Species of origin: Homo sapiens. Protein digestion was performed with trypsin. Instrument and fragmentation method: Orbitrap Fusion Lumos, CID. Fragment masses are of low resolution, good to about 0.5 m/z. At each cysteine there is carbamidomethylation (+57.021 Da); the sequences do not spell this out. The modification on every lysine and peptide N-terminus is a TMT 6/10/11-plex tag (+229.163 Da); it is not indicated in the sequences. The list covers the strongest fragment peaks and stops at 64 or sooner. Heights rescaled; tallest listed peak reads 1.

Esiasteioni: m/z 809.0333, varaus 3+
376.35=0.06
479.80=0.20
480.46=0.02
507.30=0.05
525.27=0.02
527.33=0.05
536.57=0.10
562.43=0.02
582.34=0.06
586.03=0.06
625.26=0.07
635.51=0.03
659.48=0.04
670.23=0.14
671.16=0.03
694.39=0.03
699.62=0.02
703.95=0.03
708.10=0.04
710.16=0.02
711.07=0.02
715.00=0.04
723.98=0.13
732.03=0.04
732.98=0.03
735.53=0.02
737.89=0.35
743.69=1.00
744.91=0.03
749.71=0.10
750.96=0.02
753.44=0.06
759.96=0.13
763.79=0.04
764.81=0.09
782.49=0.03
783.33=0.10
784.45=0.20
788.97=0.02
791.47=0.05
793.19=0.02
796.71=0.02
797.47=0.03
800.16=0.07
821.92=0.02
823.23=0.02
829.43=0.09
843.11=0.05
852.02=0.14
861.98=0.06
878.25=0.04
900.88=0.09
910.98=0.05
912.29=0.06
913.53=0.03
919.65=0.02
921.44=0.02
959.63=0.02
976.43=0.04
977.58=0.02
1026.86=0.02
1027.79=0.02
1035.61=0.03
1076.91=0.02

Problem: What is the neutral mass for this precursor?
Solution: Taking the proton mass 1.00728 off the m/z and then multiplying by 3 gives 2424.078 Da.

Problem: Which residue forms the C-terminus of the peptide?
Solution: K = lysine.

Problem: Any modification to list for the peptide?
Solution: Yes. On the peptide: phosphorylation on S1 and phosphorylation on S6.

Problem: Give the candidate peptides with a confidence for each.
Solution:
  S[+79.9663]LDGAS[+79.9663]VNENHEIYMK [99%]

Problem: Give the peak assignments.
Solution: {"376.35": "y1", "507.30": "y2", "527.33": "b3-H3PO4", "625.26": "b3", "670.23": "y3", "671.16": "y3 13C", "703.95": "y9 2+", "783.33": "y4", "829.43": "b13-H3PO4 2+", "852.02": "y13-H3PO4 2+", "900.88": "y13 2+", "910.98": "b14-H3PO4 2+", "921.44": "b7-H3PO4", "976.43": "b15-H3PO4 2+"}

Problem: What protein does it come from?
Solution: Isoform 2 of Band 4.1-like protein 3 (EPB41L3, Q9Y2J2-2), residues 443 to 458; number of other genes with the same peptide: 1.

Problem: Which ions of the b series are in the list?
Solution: b3.